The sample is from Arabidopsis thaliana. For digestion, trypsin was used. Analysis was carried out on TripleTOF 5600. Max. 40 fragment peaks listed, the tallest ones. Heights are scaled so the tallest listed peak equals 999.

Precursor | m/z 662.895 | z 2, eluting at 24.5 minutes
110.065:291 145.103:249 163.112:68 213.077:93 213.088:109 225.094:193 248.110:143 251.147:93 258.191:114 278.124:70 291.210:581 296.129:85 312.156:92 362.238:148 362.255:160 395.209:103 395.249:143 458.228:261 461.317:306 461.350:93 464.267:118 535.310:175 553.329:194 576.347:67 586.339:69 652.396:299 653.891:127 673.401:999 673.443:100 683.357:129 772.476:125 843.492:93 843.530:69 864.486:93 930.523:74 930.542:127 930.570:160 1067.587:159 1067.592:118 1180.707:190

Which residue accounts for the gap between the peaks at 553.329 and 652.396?
Observed 99.067, residue mass 99.068, matched to valine (V).

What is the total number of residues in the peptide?
Residues: 10.

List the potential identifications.
(itraq4)-LHSAVPDVAK(itraq4)
Confidence: confident

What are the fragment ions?
213.088: internal PD
258.191: b1
291.210: y1
312.156: internal VPD
362.255: y2
395.249: b2
461.317: y3
464.267: b3-H2O
535.310: b4-H2O
553.329: b4
576.347: y4
652.396: b5
653.891: parent-H2O++
673.401: y5
772.476: y6
843.492: y7
864.486: b7
930.542: y8
1067.592: y9

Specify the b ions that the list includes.
b1, b2, b4, b5 and b7.

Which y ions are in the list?
y1, y2, y3, y4, y5, y6, y7, y8 and y9.

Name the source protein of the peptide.
H/ACA ribonucleoprotein complex subunit 4 (CBF5, Q9LD90), residues 150 to 159; it is shared, with other genes numbering 3.

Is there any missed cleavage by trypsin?
No missed sites.